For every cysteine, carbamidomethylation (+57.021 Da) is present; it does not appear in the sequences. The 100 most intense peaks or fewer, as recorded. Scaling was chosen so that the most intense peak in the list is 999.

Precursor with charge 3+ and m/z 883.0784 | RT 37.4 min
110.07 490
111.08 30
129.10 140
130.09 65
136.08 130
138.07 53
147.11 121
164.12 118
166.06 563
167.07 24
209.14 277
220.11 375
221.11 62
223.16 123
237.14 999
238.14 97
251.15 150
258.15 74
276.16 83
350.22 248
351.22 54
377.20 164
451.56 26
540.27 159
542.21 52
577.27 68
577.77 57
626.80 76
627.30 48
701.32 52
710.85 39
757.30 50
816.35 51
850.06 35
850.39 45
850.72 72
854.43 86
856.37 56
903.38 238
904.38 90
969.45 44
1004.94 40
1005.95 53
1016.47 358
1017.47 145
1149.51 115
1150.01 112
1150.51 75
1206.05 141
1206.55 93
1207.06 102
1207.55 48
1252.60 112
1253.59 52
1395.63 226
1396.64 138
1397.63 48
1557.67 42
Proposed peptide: VHLSDSERNVDPAEEDTNVYTEK [almost certain, 99%]
Elemental formula: C110H171N31O45
Theoretical neutral mass: 2646.2045 Da
Share of listed intensity explained: 67%
Bonds covered: 12 of 22
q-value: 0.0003
Protein match: Syndecan (SDC2, A0A9L0SMB2)
Order not fixed by the main ion series: S4-D11, P12-A13, T17-N18
Fragment annotation:
mz,ion
110.07,imm(H)
111.08,imm(H) iso1
129.10,y1-H2O
130.09,y1-NH3
136.08,imm(Y)
147.11,y1
209.14,a2
223.16,int(HL-CO)
237.14,b2
238.14,b2 iso1
251.15,int(HL)
258.15,y2-H2O
276.16,y2
350.22,b3
351.22,b3 iso1
377.20,y3
540.27,y4
542.21,int(PAEED)
626.80,b11++
627.30,b11++ iso1
710.85,b13++
850.06,y22+++
850.39,y22+++ iso1
850.72,y22+++ iso2
854.43,y7
969.45,y8
1004.94,b18++
1149.51,y20++
1150.01,y20++ iso1
1150.51,y20++ iso2
1206.05,y21++
1206.55,y21++ iso1
1207.06,y21++ iso2
1207.55,y21++ iso3
1252.60,b11
1395.63,y12
1396.64,y12 iso1
1397.63,y12 iso2

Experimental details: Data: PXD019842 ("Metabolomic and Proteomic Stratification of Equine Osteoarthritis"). Origin (species): Equus caballus. Conditions of this sample: material: synovial fluid; extract: ProteoMiner depleted. The digesting enzyme was trypsin. The measurements were made on Q Exactive.